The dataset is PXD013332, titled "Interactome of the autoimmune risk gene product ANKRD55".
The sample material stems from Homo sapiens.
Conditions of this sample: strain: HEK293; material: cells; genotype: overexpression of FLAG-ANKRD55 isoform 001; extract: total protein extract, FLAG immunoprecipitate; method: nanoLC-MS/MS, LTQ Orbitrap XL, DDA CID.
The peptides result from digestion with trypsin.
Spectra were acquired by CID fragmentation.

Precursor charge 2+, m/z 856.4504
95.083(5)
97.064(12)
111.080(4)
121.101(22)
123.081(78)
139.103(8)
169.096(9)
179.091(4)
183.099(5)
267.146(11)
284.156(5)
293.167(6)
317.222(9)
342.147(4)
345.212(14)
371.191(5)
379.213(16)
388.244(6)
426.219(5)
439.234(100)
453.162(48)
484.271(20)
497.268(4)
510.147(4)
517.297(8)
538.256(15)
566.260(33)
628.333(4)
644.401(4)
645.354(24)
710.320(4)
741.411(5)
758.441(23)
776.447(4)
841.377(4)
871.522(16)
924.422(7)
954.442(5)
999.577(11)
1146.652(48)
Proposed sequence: ITSC[Trioxidation]IFQLLQEAGIK (fairly confident, 90%)
Mods: trioxidation on C4 | Monoisotopic mass: 1710.8862 Da | Precursor error: +0.0 ppm | Intensity explained: 42% | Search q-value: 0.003 | Protein match: Bifunctional phosphoribosylaminoimidazole carboxylase/phosphoribosylaminoimidazole succinocarboxamide synthetase (PAICS, P22234) | Protein's organism: Homo sapiens | Residues whose order the peaks leave open: I1-C4, E11-A12, G13-K15
Fragment annotation: b3-18 at 284.16 | y3 at 317.22 | int. LQE at 371.19 | b4 at 453.16 | y5 at 517.30 | a5 at 538.26 | b5 at 566.26 | y6-17 at 628.33 | y6 at 645.35 | y7-17 at 741.41 | y7 at 758.44 | b7 at 841.38 | y8 at 871.52 | b8 at 954.44 | y9 at 999.58 | y10 at 1146.65